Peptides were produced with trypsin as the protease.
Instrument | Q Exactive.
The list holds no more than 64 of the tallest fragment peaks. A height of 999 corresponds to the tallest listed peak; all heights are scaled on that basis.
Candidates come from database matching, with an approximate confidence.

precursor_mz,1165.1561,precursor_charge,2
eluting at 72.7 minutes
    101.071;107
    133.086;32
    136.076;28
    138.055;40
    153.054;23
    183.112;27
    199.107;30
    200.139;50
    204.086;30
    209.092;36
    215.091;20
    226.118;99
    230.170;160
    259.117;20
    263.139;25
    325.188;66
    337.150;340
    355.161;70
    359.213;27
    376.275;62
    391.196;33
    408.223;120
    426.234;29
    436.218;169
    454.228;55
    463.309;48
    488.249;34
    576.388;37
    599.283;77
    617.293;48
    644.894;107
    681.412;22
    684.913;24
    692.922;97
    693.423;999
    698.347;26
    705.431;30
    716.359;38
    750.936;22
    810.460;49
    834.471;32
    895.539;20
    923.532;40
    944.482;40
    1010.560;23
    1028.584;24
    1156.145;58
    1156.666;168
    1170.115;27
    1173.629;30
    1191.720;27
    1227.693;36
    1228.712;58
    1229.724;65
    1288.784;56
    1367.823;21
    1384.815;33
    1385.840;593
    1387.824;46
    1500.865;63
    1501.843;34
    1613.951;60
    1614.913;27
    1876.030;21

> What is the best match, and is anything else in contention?
EPQVYVLDPPK[TMT6plex]EELSK[TMT6plex], almost certain

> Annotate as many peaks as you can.
693.423 [y8 2+] | 1385.840 [y8] | 337.150 [b3-H2O] | 436.218 [b4-H2O] | 230.170 [intact tag] | 101.071 [imm. Q] | 226.118 [int. PQ] | 599.283 [b5-H2O] | 355.161 [b3] | 325.188 [int. PQV] | 1500.865 [y9] | 376.275 [y1] | 1613.951 [y10] | 1156.145 [prec-H2O 2+] | 1288.784 [y7] | 454.228 [b4] | 810.460 [int. PPK[TMT6plex]EE] | 617.293 [b5] | 463.309 [y2] | 944.482 [b8] | 923.532 [int. PPK[TMT6plex]EEL] | 716.359 [b6] | 576.388 [y3] | 209.092 [b2-H2O] | 488.249 [int. PQVY] | 391.196 [int. QVY] | 834.471 [y5] | 705.431 [y4] | 199.107 [a2] | 426.234 [a4] | 136.076 [imm. Y] | 1191.720 [y6] | 698.347 [b6-H2O] | 263.139 [int. VY] | 684.913 [y8-NH3 2+] | 681.412 [int. PPK[TMT6plex]E] | 750.936 [y9 2+] | 1367.823 [y8-H2O]

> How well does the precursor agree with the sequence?
Against the calculated m/z of 1165.1564, the error is -0.3 ppm.

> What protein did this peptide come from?
Ig-like domain-containing protein (A0AAA9T0J6), residues 190 to 205; it is shared, with other genes numbering 1.

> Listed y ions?
y1, y2, y3, y4, y5, y6, y7, y8, y9 and y10.